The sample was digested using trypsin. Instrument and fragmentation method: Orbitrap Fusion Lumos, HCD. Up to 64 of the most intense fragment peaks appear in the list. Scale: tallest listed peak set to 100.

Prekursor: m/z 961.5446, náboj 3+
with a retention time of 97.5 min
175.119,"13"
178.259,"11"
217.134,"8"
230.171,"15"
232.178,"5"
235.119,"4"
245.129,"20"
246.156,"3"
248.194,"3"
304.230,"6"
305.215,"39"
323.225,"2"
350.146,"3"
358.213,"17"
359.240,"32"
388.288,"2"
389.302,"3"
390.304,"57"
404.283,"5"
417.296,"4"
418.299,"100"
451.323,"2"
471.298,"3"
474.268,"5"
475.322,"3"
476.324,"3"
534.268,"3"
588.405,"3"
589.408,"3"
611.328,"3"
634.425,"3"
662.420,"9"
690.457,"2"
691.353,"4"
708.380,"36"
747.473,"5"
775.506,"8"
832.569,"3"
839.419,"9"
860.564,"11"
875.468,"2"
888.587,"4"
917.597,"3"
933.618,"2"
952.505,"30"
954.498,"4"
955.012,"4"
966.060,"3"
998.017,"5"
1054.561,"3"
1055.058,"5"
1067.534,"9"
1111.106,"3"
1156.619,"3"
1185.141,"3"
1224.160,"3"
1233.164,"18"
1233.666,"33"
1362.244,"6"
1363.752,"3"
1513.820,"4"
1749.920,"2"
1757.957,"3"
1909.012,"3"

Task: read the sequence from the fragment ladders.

Precursor: m/z 961.5446; charge: 3+; neutral mass: 2881.612 Da.

y ladder from the C-terminus, baseline water + proton = 19.018:
y1 175.119: +156.101 = R
y2 246.156: +71.037 = A
y3 359.240: +113.084 = L/I
y4 474.268: +115.028 = D
y5 611.328: +137.060 = H
y6 708.380: +97.052 = P
y7 839.419: +131.039 = M
y8 952.505: +113.086 = L/I
y9 1067.534: +115.029 = D
y 1749.920: +682.386 = residues left unassigned
Remaining mass between the last y ion and MH+: 1132.70 = residues left unassigned

b ladder from the N-terminus, baseline proton = 1.007:
b1 418.299: +417.292 = L/I with the terminal +304.21
b3 662.420: +244.121 = a gap that may be F + P, or L/I + M (this step gives no order)
b4 775.506: +113.086 = L/I
b5 888.587: +113.081 = L/I

b 888.587 plus y 1749.920 differs from the neutral mass plus two protons by 245.12 = residues left unassigned

These steps get as far as (+304.21)-L<gap 244.121>LL<gap 245.12><gap 682.386>DLMPHDLAR, leaving the gaps open. L is written for L/I.

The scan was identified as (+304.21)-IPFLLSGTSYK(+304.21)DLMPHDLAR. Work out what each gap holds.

244.121: PF, 244.121 by calculation
245.12: SGT, 245.101 by calculation
682.386: SYK(+304.21), 682.397 by calculation
Whole peptide: calculated 2881.602 Da, measured 2881.612.

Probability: 99%
Explained peaks: y1+ (175.119), y2+ (246.156), y3+ (359.240), y4+ (474.268), y5+ (611.328), y6+ (708.380), y7+ (839.419), y8+ (952.505), y9+ (1067.534), y9++ (534.268), y12+ (1749.920), y12++ (875.468), y14++ (954.498), y15++ (998.017), y16++ (1054.561), y17++ (1111.106), y19++ (1233.164), b1+ (418.299), b3+ (662.420), b4+ (775.506), b5+ (888.587), b12++ (966.060), y6-NH3+ (691.353), y19-H2O++ (1224.160), a1+ (390.304), a3+ (634.425), internal PF-CO (217.134), internal PH (235.119), internal PF (245.129), internal PHD (350.146), internal PFL (358.213), internal PFLL (471.298), intact tag (305.215), y16++ M+1 (1055.058), y19++ M+1 (1233.666)